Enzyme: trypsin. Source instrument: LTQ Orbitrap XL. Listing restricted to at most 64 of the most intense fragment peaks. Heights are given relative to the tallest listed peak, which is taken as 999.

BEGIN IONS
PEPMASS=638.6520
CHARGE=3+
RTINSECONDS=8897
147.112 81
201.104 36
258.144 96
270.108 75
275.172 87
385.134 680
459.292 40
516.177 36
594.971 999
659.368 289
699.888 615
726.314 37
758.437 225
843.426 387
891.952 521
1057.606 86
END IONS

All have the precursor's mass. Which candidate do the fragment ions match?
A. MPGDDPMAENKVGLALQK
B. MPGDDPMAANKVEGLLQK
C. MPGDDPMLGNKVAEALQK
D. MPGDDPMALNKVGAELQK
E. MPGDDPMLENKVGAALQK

C, peptide MPGDDPMLGNKVAEALQK. The b and y ion matches total 7 for A, 6 for B, 10 for C, 6 for D and 8 for E.

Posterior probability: 0.99
Annotated peaks:
y17^3	594.971
internal PGDD	385.134
y13^2	699.888
y17^2	891.952
y16^2	843.426
y6	659.368
y7	758.437
y2-NH3	258.144
y2	275.172
y10	1057.606
y1	147.112
internal PGD	270.108
y4	459.292
a2	201.104
b5	516.177